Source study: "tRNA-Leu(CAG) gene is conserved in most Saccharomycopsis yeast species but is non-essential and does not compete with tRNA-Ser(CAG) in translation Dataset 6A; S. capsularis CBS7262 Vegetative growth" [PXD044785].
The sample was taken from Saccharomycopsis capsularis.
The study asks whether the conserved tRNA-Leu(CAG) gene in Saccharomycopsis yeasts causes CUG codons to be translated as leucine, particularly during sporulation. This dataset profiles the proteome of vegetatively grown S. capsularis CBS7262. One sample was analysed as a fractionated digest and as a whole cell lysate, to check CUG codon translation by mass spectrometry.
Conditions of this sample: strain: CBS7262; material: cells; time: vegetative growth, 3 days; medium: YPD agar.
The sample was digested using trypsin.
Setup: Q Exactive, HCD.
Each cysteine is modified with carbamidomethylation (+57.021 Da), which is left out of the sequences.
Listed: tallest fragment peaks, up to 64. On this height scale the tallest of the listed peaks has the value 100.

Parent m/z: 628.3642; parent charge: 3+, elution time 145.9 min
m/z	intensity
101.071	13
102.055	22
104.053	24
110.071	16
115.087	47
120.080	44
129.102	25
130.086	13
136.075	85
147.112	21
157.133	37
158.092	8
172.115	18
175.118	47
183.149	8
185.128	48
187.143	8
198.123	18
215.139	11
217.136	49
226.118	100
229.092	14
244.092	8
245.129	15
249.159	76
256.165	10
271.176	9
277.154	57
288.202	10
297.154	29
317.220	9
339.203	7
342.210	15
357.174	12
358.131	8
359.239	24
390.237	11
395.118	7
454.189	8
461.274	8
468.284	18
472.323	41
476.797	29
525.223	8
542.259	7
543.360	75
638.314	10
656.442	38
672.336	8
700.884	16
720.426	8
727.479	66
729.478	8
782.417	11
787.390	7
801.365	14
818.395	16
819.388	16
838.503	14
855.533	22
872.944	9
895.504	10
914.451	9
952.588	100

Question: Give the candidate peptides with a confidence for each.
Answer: IYLANNELPQALALAIR
Confidence: 99%
Other contenders: n/a

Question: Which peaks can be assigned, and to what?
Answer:
101.071 → Imm-Q
102.055 → Imm-E
136.075 → Imm-Y
157.133 → int LA-CO
158.092 → y1-NH3
175.118 → y1
185.128 → int LA
198.123 → int PQ-CO
226.118 → int PQ
229.092 → int NN
244.092 → int NE
249.159 → a2
256.165 → int ALA
271.176 → y2-NH3
277.154 → b2
288.202 → y2
297.154 → int PQA
339.203 → int LPQ
342.210 → y3-NH3
357.174 → int NEL
359.239 → y3
390.237 → b3
461.274 → b4
468.284 → y9-NH3++
472.323 → y4
476.797 → y9++
543.360 → y5
656.442 → y6
672.336 → b6-NH3
727.479 → y7
818.395 → b7
838.503 → y8-NH3
855.533 → y8
914.451 → b8-NH3
952.588 → y9

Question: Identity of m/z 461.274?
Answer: At m/z 461.274 the ion is b4, which denotes the first 4 residues (IYLA), charge 1+.

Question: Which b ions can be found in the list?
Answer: b2, b3, b4 and b7.

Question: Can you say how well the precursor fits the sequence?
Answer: The calculated m/z equals 628.3632; accordingly, the error equals +1.7 ppm.

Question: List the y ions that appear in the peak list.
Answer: y1, y2, y3, y4, y5, y6, y7, y8 and y9.